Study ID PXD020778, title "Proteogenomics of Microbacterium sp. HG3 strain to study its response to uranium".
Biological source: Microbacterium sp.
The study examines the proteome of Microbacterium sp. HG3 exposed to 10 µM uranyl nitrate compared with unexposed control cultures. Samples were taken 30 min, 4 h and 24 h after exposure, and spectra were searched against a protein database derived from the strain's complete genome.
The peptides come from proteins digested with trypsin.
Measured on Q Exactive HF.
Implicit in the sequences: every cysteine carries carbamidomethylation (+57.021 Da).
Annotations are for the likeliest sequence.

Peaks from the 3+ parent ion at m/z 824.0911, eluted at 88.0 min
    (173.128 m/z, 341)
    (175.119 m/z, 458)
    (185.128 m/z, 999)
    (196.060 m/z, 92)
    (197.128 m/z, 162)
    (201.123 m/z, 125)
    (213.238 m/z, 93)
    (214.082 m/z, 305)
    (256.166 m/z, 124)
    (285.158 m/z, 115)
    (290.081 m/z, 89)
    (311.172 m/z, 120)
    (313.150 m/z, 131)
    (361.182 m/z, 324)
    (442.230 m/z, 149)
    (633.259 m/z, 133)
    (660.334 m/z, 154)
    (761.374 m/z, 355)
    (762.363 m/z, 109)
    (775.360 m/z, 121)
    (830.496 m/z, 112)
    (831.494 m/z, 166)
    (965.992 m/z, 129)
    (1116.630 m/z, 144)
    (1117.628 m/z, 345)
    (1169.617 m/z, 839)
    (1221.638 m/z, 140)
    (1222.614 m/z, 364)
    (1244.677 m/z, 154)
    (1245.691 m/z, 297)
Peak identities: y1 +R 175.119; y3 +AD 361.182; y6 +LAD 660.334; y7 +D 775.360; y11 1169.617; b2 +AL 185.128; b5 +EAG 442.230; internal VP 197.128; internal CE 290.081
Top hit: ALEAGVPVFCEKPLAIDLADADR [90%]
Molecular formula: C109H176N28O35S
Theoretical neutral mass: 2469.2574 Da
Error: -2.4 ppm
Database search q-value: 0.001
Order taken from the database: A1-L2, E3-G5, V6-K12, P13-I16, L18-D20, A21-D22